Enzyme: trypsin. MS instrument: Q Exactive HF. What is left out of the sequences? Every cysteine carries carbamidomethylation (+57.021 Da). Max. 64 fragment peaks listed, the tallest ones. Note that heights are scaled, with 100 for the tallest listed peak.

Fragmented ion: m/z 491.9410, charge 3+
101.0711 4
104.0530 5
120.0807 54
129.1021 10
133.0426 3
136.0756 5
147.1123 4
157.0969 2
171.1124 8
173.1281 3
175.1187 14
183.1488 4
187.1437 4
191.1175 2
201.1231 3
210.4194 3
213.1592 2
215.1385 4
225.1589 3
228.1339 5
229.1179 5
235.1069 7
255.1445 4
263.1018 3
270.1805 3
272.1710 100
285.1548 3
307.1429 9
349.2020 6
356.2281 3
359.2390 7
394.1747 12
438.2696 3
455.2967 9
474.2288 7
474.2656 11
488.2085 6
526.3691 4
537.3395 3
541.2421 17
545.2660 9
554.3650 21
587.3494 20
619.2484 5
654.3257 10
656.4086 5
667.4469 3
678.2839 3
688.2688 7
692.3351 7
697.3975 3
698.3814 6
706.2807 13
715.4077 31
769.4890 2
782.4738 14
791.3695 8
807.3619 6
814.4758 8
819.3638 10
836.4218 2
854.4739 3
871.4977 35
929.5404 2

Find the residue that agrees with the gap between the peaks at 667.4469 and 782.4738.
The match is aspartate (D): gap 115.0269, residue mass 115.0269.

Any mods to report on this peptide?
The answer is no.

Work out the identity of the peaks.
m/z 175.12: y(1)
m/z 272.17: y(2)
m/z 474.23: y(4)
m/z 545.27: y(5)
m/z 692.34: y(6)
m/z 807.36: y(7)
m/z 356.23: b(3)
m/z 455.30: b(4)
m/z 554.37: b(5)
m/z 667.45: b(6)
m/z 782.47: b(7)
m/z 929.54: b(8)
m/z 255.14: y(2)-17
m/z 438.27: b(4)-17
m/z 537.34: b(5)-17
m/z 526.37: a(5)
m/z 201.12: int ID-28
m/z 213.16: int LV
m/z 228.13: int NL
m/z 229.12: int ID
m/z 235.11: int DF-28
m/z 263.10: int DF
m/z 120.08: imm(F)

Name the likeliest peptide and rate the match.
1. KNLVVIDFASDPR	firm, 99%